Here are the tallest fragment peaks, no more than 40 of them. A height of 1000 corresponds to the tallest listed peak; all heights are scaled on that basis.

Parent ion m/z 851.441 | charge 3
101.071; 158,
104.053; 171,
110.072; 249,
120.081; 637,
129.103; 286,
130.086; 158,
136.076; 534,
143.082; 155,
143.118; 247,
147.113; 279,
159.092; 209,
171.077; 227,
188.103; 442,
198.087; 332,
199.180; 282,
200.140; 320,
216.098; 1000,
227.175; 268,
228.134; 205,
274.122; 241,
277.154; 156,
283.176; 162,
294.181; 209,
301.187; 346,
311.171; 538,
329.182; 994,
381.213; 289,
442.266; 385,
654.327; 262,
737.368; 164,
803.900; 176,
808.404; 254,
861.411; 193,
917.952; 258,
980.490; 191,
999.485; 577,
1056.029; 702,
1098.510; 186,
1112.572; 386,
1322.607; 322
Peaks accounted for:
* 147.113 = y(1)
* 294.181 = y(2)
* 381.213 = y(3)
* 654.327 = y(5)
* 1098.510 = y(9)
* 1322.607 = y(11)
* 803.900 = y(13)++
* 861.411 = y(14)++
* 917.952 = y(15)++
* 999.485 = y(16)++
* 1056.029 = y(17)++
* 1112.572 = y(18)++
* 216.098 = b(2)
* 329.182 = b(3)
* 442.266 = b(4)
* 129.103 = y(1)-H2O
* 130.086 = y(1)-NH3
* 277.154 = y(2)-NH3
* 198.087 = b(2)-H2O
* 311.171 = b(3)-H2O
* 188.103 = a(2)
* 301.187 = a(3)
* 199.180 = internal LI-CO
* 227.175 = internal LI
* 274.122 = internal C(+57.02)L
* 110.072 = imm(H)
* 120.081 = imm(F)
* 136.076 = imm(Y)
Call: NTLIIYLDK(+57.02)VSHTVEDC(+57.02)LSFK - 0.65; alternatively NTLIIYLD(+57.02)KVSHTVEDC(+57.02)LSFK - 0.05; alternatively NTLIIYLDKVSH(+57.02)TVEDC(+57.02)LSFK - 0.05
The doubt is over which residue is modified.
Observed mass: 2551.301 Da

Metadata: Species in the dataset: Homo sapiens and Mus musculus. Sample conditions: strain: 4T1 (breast cancer cell line); material: exosomes from cell culture supernatant; extract: sequential ultracentrifugation, tryptic digest. Proteolysis was carried out with trypsin. Note that fragmentation was by HCD.